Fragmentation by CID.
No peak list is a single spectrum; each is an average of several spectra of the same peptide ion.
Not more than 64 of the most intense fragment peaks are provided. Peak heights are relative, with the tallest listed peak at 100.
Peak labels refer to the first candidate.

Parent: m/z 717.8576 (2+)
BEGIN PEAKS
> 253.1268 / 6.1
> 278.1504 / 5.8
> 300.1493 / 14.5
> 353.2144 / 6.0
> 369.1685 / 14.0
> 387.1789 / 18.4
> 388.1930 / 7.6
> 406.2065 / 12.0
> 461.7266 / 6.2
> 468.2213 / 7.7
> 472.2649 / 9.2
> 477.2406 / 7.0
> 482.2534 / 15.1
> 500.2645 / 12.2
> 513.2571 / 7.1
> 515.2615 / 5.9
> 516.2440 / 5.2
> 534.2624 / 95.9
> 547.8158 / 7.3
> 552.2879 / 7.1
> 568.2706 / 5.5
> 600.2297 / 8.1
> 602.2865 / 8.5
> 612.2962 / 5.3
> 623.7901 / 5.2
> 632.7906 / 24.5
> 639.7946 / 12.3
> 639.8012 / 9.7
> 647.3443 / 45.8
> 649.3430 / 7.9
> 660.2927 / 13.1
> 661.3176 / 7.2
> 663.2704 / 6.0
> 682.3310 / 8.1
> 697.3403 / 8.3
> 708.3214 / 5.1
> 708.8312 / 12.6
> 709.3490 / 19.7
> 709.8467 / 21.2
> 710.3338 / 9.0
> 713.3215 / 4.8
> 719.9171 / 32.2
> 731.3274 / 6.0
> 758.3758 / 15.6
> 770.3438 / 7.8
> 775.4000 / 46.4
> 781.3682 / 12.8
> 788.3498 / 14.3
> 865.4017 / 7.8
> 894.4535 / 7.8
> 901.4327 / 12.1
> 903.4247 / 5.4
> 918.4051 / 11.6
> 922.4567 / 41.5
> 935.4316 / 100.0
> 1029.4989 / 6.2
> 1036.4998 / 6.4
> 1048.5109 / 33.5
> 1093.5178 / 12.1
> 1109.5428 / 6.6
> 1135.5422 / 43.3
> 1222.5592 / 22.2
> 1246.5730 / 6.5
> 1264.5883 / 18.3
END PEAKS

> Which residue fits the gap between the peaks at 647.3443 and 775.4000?
The difference is 128.0557, which corresponds to glutamine (Q), residue mass 128.0586.

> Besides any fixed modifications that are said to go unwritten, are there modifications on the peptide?
Yes; carbamidomethylation on C6.

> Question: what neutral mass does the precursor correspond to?
Take the m/z, subtract 1.00728, multiply what remains by 2, and you get 1433.701 Da.

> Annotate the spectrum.
  278.1504 y2 +MK
  406.2065 y3 +Q
  477.2406 y4 +A
  534.2624 y5 +G
  647.3443 y6 +I
  775.4000 y7 +Q
  935.4316 y8 +C[+57.0215]
  468.2213 y8++
  1048.5109 y9 +L
  1135.5422 y10 +S
  568.2706 y10++
  1264.5883 y11 +E
  632.7906 y11++
  682.3310 y12++ +V
  300.1493 b3 +AVE
  387.1789 b4 +S
  500.2645 b5 +L
  660.2927 b6 +C[+57.0215]
  788.3498 b7 +Q
  901.4327 b8 +I
  1029.4989 b10 +GA
  388.1930 y3-H2O
  758.3758 y7-NH3
  918.4051 y8-NH3
  516.2440 y9-NH3++
  1246.5730 y11-H2O
  623.7901 y11-H2O++
  369.1685 b4-H2O
  482.2534 b5-H2O
  770.3438 b7-H2O
  472.2649 a5
  708.8312 parent-H2O++
  515.2615 internal LC[+57.0215]QI

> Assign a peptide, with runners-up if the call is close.
AVESLC[+57.0215]QIGAQMK
Match confidence: 99%
Alternatives: none found

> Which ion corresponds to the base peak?
m/z 935.4316 is y8: the last 8 residues (CQIGAQMK), charge 1+.

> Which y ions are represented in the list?
y2, y3, y4, y5, y6, y7, y8, y9, y10, y11 and y12.

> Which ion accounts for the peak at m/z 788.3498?
m/z: 788.3498 | Ion: b7 | Description: the first 7 residues (AVESLCQ), charge 1+